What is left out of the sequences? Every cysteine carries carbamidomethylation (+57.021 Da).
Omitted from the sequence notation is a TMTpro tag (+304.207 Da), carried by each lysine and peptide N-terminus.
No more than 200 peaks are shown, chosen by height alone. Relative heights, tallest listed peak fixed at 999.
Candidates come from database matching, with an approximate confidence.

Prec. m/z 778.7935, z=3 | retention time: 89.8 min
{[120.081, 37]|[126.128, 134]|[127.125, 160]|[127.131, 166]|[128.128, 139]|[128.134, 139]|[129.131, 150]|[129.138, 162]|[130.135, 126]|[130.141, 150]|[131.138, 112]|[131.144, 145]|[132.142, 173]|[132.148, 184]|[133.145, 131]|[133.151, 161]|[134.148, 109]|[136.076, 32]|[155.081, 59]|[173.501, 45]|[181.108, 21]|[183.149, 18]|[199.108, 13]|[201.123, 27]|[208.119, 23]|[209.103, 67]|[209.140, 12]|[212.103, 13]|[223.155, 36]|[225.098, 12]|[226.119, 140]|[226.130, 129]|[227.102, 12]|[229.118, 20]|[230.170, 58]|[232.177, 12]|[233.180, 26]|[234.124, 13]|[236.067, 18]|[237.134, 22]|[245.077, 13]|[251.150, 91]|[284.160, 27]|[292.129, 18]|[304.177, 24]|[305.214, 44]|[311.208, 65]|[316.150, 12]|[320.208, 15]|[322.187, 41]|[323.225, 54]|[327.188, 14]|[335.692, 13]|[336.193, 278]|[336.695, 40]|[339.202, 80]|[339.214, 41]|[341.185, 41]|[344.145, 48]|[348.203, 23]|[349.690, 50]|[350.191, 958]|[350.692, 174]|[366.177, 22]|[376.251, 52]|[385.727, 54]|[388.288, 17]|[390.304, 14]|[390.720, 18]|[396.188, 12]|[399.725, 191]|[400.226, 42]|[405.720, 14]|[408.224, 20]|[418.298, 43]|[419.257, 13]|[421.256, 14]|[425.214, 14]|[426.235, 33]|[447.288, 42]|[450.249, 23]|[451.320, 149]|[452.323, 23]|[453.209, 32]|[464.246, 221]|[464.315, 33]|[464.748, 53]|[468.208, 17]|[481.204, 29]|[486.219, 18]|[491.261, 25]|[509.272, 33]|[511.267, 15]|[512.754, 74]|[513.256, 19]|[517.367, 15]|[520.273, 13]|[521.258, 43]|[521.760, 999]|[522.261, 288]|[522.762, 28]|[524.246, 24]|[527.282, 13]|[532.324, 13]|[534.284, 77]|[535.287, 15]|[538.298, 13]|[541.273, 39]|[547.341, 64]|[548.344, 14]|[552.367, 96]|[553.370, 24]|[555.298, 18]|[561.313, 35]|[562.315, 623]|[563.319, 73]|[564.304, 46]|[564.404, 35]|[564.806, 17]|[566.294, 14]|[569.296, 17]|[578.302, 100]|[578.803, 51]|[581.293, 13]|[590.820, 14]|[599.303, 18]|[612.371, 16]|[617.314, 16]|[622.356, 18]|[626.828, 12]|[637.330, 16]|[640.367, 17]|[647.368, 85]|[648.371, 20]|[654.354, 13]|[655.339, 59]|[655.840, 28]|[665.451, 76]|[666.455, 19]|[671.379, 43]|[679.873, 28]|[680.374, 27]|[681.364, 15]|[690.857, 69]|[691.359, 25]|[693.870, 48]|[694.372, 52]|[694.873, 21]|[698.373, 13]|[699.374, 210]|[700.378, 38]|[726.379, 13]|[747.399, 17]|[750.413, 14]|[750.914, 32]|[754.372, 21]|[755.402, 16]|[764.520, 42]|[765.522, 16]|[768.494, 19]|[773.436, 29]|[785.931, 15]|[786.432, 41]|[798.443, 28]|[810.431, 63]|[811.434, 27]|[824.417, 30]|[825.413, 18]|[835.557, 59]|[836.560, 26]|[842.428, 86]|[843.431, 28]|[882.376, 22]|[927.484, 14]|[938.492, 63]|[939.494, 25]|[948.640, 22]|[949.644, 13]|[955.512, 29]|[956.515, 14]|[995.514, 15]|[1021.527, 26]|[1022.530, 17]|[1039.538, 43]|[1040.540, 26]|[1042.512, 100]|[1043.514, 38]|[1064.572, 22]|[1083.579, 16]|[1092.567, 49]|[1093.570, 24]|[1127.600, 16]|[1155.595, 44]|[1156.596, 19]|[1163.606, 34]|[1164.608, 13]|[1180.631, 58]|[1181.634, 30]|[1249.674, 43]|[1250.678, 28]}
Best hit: NDLYQTPLHLAVITK, fairly high
Modified residues: only the fixed ones; Molecular formula: C95[13C]14H178N22[15N]4O29; Theoretical neutral mass: 2333.3604 Da; Cleavages seen: 13 of 14; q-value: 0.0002; Protein: Nuclear factor NF-kappa-B p105 subunit (Nfkb1, Q63369); Residues: 577-591; Organism: Rattus norvegicus; Neutral mass: 2333.359 Da
Annotation: 126.128 (reporter); 127.125 (reporter); 127.131 (reporter); 128.128 (reporter); 128.134 (reporter); 129.131 (reporter); 129.138 (reporter); 130.135 (reporter); 130.141 (reporter); 131.138 (reporter); 131.144 (reporter); 132.142 (reporter); 132.148 (reporter); 133.145 (reporter); 133.151 (reporter); 134.148 (reporter); 136.076 (Y immonium); 305.214 (cleaved tag); 419.257 (b(1)); 451.320 (y(1)); 452.323 (y(1) 13C); 534.284 (b(2)); 535.287 (b(2) 13C); 552.367 (y(2)); 553.370 (y(2) 13C); 647.368 (b(3)); 648.371 (b(3) 13C); 665.451 (y(3)); 666.455 (y(3) 13C); 693.870 (b(9)++); 694.372 (b(9)++ 13C); 694.873 (b(9)++ 13C2); 750.413 (b(10)++); 764.520 (y(4)); 765.522 (y(4) 13C); 785.931 (b(11)++); 810.431 (b(4)); 811.434 (b(4) 13C); 835.557 (y(5)); 836.560 (y(5) 13C); 938.492 (b(5)); 939.494 (b(5) 13C); 948.640 (y(6)); 949.644 (y(6) 13C); 1021.527 (b(6)-H2O); 1022.530 (b(6)-H2O 13C); 1039.538 (b(6)); 1040.540 (b(6) 13C); 1249.674 (b(8)); 1250.678 (b(8) 13C)

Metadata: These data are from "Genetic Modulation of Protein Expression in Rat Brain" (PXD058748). Derived from Rattus norvegicus. Conditions of this sample: material: whole brain. The proteins had been digested by trypsin. The fragmentation method was HCD, and the measurements were made on Orbitrap Fusion.